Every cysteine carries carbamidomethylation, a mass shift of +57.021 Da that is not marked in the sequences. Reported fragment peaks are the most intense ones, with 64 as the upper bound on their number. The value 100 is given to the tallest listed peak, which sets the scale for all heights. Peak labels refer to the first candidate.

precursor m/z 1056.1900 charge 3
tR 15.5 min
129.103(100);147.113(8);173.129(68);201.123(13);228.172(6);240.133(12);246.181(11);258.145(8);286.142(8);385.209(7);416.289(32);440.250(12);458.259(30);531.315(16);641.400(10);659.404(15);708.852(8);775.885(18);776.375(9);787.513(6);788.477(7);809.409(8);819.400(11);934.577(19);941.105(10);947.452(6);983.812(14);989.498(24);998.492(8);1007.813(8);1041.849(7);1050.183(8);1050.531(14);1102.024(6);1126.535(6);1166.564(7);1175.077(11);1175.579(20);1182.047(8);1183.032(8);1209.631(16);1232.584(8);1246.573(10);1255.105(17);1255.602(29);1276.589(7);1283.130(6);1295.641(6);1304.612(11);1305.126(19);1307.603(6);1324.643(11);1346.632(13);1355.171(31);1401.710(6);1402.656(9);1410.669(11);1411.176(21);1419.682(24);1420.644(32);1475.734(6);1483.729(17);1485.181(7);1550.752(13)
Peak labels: 147.113: y1 +K | 246.181: y2 +V | 416.289: y4 +GL | 531.315: y5 +D | 659.404: y6 +K | 787.513: y7 +K | 934.577: y8 +F | 1209.631: y10 +CD | 1324.643: y11 +D | 1550.752: y13 +PE | 775.885: y13²⁺ | 819.400: y14²⁺ +S | 947.452: y16²⁺ +QQ | 1126.535: y19²⁺ +RTT | 1175.077: y20²⁺ +P | 1255.105: y21²⁺ +C | 1304.612: y22²⁺ +V | 1355.171: y23²⁺ +T | 1419.682: y24²⁺ +E | 1483.729: y25²⁺ +K | 201.123: b2 +TV | 458.259: b4 +KE | 1401.710: b12 | 129.103: y1-H2O | 228.172: y2-H2O | 641.400: y6-H2O | 1166.564: y20-NH3²⁺ | 1246.573: y21-NH3²⁺ | 1295.641: y22-H2O²⁺ | 1346.632: y23-NH3²⁺ | 1410.669: y24-H2O²⁺ | 1411.176: y24-NH3²⁺ | 440.250: b4-H2O | 173.129: a2 | 1050.183: parent-H2O³⁺ | 1050.531: parent-NH3³⁺ | 240.133: internal KE-H2O | 258.145: internal KE | 286.142: internal DGL | 385.209: internal DGLV | 1175.579: y20²⁺ M+1 | 1255.602: y21²⁺ M+1
Top candidate: TVKETVCPRTTQQSPEDCDFKKDGLVK (0.99)
Chemical formula: C133H220N38O47S2; Mass error: +1.5 ppm; Intensity explained: 76%; Source protein: Cathelicidin antimicrobial peptide (CAMP, P49913); Neutral mass: 3165.548 Da; Specificity: one end was not made by the enzyme

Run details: The material is from Homo sapiens. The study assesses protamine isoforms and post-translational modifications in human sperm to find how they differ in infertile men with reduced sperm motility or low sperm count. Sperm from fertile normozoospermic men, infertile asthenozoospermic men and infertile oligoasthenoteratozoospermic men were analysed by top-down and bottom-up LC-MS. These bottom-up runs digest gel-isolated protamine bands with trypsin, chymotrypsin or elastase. The sample: material: sperm; extract: acid-extracted protamines, gel bands of protamine 1 and 2. Enzyme used for proteolysis: chymotrypsin. Recorded on Orbitrap Fusion Lumos.